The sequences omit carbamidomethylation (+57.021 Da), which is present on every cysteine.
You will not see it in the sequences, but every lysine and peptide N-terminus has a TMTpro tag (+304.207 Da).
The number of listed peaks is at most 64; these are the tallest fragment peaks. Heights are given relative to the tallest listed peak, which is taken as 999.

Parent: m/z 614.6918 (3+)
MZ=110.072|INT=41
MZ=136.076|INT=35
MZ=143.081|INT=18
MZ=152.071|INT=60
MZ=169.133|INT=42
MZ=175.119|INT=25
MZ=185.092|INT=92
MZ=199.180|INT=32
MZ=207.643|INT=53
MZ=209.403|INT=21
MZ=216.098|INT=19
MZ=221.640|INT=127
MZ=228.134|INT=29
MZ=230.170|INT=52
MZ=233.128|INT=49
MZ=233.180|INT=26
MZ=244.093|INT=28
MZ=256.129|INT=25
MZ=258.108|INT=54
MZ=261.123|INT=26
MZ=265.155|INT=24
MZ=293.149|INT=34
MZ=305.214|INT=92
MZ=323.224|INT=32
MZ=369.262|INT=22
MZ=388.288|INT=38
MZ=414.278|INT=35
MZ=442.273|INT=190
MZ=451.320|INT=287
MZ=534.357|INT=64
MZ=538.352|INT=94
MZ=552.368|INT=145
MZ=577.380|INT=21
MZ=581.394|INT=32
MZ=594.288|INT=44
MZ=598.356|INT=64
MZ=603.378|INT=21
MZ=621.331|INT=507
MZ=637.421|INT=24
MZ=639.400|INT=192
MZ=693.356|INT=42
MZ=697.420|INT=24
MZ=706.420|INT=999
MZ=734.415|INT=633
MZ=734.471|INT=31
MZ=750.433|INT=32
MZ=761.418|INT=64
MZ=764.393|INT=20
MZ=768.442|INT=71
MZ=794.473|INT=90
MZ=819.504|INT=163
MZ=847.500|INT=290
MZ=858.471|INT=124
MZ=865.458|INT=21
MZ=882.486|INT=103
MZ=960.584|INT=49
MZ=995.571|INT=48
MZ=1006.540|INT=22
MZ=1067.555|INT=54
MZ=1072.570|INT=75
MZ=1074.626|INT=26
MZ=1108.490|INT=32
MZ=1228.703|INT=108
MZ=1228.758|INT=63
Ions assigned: none made
Proposed peptide: no peptide assigned
Measured neutral mass: 1841.054 Da

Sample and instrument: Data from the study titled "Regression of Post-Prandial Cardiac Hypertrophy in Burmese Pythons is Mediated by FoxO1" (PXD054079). The specimen is from Python bivittatus. The sample: material: heart ventricle tissue; mixed: pooled feeding timepoints (TMT multiplex). Proteins were cut into peptides with trypsin. Data were collected on Q Exactive HF-X. Fragments with a clear isotope pattern were recalculated as singly charged ions.